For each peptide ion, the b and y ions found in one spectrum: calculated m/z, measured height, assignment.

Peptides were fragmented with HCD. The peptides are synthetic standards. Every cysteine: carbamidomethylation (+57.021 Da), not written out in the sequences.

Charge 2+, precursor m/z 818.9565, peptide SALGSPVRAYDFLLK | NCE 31
147.113	42	y1
159.076	8	b2
260.197	50	y2
272.160	6	b3
329.182	4	b4
373.281	6	y3
416.214	4	b5
520.349	24	y4
559.285	11	b11 2+
611.353	4	y10 2+
632.820	8	b12 2+
635.376	2	y5
654.869	3	y11 2+
683.380	5	y12 2+
689.362	4	b13 2+
739.922	9	y13 2+
745.904	1	b14 2+
768.436	3	b8
775.440	3	y14 2+
798.440	2	y6
839.473	2	b9
869.477	3	y7
1002.537	6	b10
1117.564	100	b11
1221.699	15	y10
1264.632	57	b12
1308.731	5	y11
1365.753	13	y12
1377.716	74	b13
1478.837	2	y13
1490.800	34	b14

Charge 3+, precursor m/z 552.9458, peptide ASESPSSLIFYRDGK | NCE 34
147.113	10	y1
159.076	30	b2
204.134	23	y2
288.119	4	b3
319.161	4	y3
375.151	5	b4
393.201	3	y6 2+
449.743	6	y7 2+
475.262	11	y4
506.285	3	y8 2+
549.801	9	y9 2+
593.317	15	y10 2+
638.326	32	y5
641.843	63	y11 2+
685.359	35	y12 2+
749.880	5	y13 2+
785.394	100	y6
793.396	6	y14 2+
898.478	67	y7
1011.562	21	y8
1098.594	24	y9
1185.626	26	y10
1282.679	7	y11

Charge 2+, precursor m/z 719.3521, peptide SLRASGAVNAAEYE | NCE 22
148.060	13	y1
201.123	1	b2
311.124	100	y2
357.224	3	b3
428.262	2	b4
428.735	7	b9 2+
440.166	13	y3
464.254	29	b10 2+
499.773	34	b11 2+
511.203	10	y4
515.294	2	b5
564.294	67	b12 2+
572.315	2	b6
582.241	5	y5
619.294	1	y12 2+
643.352	7	b7
645.826	29	b13 2+
696.284	8	y6
742.421	20	b8
795.352	2	y7
856.464	11	b9
923.411	1	y9
927.501	18	b10
998.538	28	b11
1010.443	1	y10
1081.480	1	y11
1127.580	74	b12
1237.581	1	y12
1290.644	2	b13

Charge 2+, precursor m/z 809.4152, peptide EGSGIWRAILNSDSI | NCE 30
132.102	22	y1
187.071	3	b2
219.134	71	y2
274.103	5	b3
331.125	11	b4
334.161	11	y3
421.193	11	y4
444.209	10	b5
485.759	4	b9 2+
535.236	13	y5
542.301	5	b10 2+
642.838	8	b12 2+
648.320	19	y6
786.389	20	b7
857.426	23	b8
970.510	100	b9
988.542	14	y9
1083.595	95	b10
1174.621	35	y10
1197.637	47	b11
1284.670	19	b12
1344.727	5	y12
1399.696	36	b13
1486.729	5	b14

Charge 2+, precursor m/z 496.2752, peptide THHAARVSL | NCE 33
110.071	21	imm H
132.102	11	y1
219.134	5	y2
239.114	61	b2
376.173	9	b3
377.222	29	y7 2+
445.751	13	y8 2+
545.341	11	y5
616.378	47	y6
753.437	100	y7

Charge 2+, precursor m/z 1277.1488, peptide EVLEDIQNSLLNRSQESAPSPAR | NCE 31
175.119	13	y1
229.118	4	b2
343.209	6	y3
527.294	18	y5
586.272	5	b5
598.331	5	y6
685.363	25	y7
699.356	5	b6
806.924	5	y15 2+
814.405	4	y8
927.974	4	y17 2+
984.516	100	y18 2+
1029.496	11	y10
1042.030	14	y19 2+
1106.551	4	y20 2+
1212.628	12	y22 2+
1254.658	5	b11
1525.808	4	y14
1868.935	6	b16

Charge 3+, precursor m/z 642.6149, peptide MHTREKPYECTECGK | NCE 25
147.113	23	y1
204.134	20	y2
269.107	54	b2
364.165	41	y3
392.200	78	b6 2+
440.727	24	b7 2+
522.258	29	b8 2+
572.226	100	y9 2+
586.779	27	b9 2+
594.255	21	y5
636.273	25	y10 2+
666.795	26	b10 2+
754.286	40	y6
781.840	40	b12 2+
783.393	78	b6
829.369	87	y13 2+
861.855	55	b13 2+
883.328	52	y7
897.898	26	y14 2+
1143.445	24	y9

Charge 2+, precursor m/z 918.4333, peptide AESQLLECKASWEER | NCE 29
175.119	20	y1
201.087	26	b2
288.119	9	b3
304.162	37	y2
416.178	24	b4
433.204	17	y3
529.262	37	b5
530.261	4	b9 2+
533.243	3	y8 2+
619.283	15	y4
642.346	14	b6
654.306	11	y10 2+
706.315	46	y5
710.848	28	y11 2+
771.388	17	b7
774.877	18	y12 2+
777.353	65	y6
818.393	100	y13 2+
882.915	7	y14 2+
905.448	26	y7
931.419	3	b8
1059.514	3	b9
1065.478	75	y8
1130.551	15	b10
1194.521	97	y9
1217.583	7	b11
1307.605	81	y10
1420.689	27	y11
1532.705	3	b13
1661.748	2	b14

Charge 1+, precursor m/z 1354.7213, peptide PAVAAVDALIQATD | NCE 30
169.097	14	b2
268.166	47	b3
339.203	37	b4
410.240	86	b5
509.308	48	b6
624.335	65	b7
695.372	100	b8
808.456	96	b9
921.540	38	b10

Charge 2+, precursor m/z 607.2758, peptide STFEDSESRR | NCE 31
175.119	36	y1
189.087	26	b2
317.667	100	y5 2+
375.180	32	y6 2+
418.252	12	y3
513.236	30	y8 2+
563.760	11	y9 2+
580.225	11	b5
634.327	22	y5
749.354	9	y6
878.396	9	y7
1039.433	17	b9

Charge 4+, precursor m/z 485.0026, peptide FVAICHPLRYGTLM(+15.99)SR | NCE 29
175.119	3	y1
205.097	1	y3 2+
247.144	13	b2
262.151	1	y2
318.181	1	b3
403.885	3	y10 3+
449.571	6	y11 3+
472.580	1	b12 3+
500.256	2	y8 2+
502.915	17	y12 3+
522.270	1	y4
540.610	11	y13 3+
556.798	2	y9 2+
559.286	2	b14 3+
564.289	100	y14 3+
597.312	17	y15 3+
605.324	54	y10 2+
673.854	29	y11 2+
680.340	1	y6
708.366	2	b12 2+
753.869	38	y12 2+
810.411	6	y13 2+
843.403	1	y7
845.929	2	y14 2+